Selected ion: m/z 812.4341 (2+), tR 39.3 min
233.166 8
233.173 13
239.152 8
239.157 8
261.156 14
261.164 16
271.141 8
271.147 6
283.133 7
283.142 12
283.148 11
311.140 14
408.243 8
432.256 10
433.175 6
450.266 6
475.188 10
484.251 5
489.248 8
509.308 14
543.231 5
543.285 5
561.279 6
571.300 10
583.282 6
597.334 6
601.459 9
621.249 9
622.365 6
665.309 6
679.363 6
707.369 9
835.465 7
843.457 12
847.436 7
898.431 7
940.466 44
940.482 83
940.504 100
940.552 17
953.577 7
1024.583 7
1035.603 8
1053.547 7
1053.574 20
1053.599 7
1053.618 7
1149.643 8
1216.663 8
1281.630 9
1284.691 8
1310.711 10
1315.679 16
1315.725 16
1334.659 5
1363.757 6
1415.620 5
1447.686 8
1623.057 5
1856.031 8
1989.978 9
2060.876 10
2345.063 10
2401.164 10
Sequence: FLFYLPGQPEGIRS
Conf.: 0.99
Mods: none | Theoretical neutral mass: 1622.8457 Da | Mass error: +4.9 ppm | Backbone bonds with an ion: 7 of 13 | Protein's organism: Homo sapiens | Precursor neutral mass: 1622.854 Da
Marked peaks: 940.482 y9+; 1053.574 y10+; 261.156 b2+; 843.457 y8+; 283.142 int. PGQ; 432.256 y4+; 571.300 b4+; 1216.663 y11+; 408.243 b3+; 233.166 a2+; 561.279 y5+; 543.285 y5-H2O+

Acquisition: Source species: Homo sapiens. Sample conditions: run type: fraction series; strain: IHW09043; material: HLA-homozygous B lymphoblastoid cells; medium: RPMI with 15% fetal bovine serum and sodium pyruvate; extract: HLA-DQ-bound peptides (SPVL3 antibody affinity eluate); fraction: RP-HPLC fraction 25. The analysis was done without digesting the sample with a protease. Measured on TripleTOF 5600.